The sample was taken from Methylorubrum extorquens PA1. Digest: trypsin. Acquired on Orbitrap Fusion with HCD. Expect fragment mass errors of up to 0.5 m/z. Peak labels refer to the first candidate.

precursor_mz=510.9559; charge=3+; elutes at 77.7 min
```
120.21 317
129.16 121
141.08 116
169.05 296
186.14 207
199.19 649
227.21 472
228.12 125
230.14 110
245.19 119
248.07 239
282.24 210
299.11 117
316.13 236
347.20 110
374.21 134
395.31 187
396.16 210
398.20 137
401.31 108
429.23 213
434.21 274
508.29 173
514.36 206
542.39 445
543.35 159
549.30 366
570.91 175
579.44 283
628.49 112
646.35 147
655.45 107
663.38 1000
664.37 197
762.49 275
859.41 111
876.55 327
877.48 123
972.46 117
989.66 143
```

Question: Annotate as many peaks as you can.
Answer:
ion	m/z
imm. F	120.21
y1-H2O	129.16
a2	199.19
b2	227.21
y2-H2O	230.14
y2	248.07
y3	347.20
b3	374.21
y4	434.21
a5	514.36
b5	542.39
b5 isotope	543.35
y5	549.30
y11++	579.44
y6-NH3	646.35
b6	655.45
y6	663.38
y6 isotope	664.37
y7	762.49
y8	876.55
y8 isotope	877.48
y9	989.66

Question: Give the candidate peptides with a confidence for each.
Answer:
  LLFPAINVNDSVTK, 99%

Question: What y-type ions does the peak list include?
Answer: y2, y3, y4, y5, y6, y7, y8, y9 and y11.